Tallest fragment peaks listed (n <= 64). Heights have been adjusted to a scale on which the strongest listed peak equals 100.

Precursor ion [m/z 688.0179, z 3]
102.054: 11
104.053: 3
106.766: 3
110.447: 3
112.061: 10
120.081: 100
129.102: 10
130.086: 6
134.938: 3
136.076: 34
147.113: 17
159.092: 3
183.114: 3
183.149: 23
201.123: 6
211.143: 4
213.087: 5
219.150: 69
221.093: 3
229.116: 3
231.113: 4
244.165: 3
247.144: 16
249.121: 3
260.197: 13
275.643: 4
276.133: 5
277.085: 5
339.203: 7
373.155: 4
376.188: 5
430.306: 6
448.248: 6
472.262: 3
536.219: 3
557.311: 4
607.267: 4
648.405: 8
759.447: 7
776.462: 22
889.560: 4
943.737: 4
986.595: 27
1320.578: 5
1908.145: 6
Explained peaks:
- imm. E, 102.05
- imm. M, 104.05
- imm. F, 120.08
- y1-H2O, 129.10
- y1-NH3, 130.09
- imm. Y, 136.08
- y1, 147.11
- internal-PI-CO, 183.15
- internal-VE-CO, 201.12
- internal-PI, 211.14
- a2, 219.15
- internal-GY, 221.09
- internal-VE, 229.12
- b2, 247.14
- y2, 260.20
- internal-QF, 276.13
- internal-EM(+15.99), 277.09
- internal-PIQ, 339.20
- b3, 376.19
- y4, 430.31
- internal-PIQFA, 557.31
- y6, 648.41
- y7-NH3, 759.45
- y7, 776.46
- y8, 889.56
- y9, 986.60
Top hit: FVEFGGYEM(+15.99)PIQFAGIIK
Match confidence: 99%
Formula: C99H144N20O26S
Calculated monoisotopic mass: 2061.0281 Da
Mass error: +1.8 ppm
Explained intensity: 84%
Source protein: aminomethyltransferase (gcvT, S5ZVJ4)
Location: 17-34

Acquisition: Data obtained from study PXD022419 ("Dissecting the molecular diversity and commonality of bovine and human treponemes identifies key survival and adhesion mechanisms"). Enzymatic digestion was performed using trypsin. The instrument used was Q Exactive.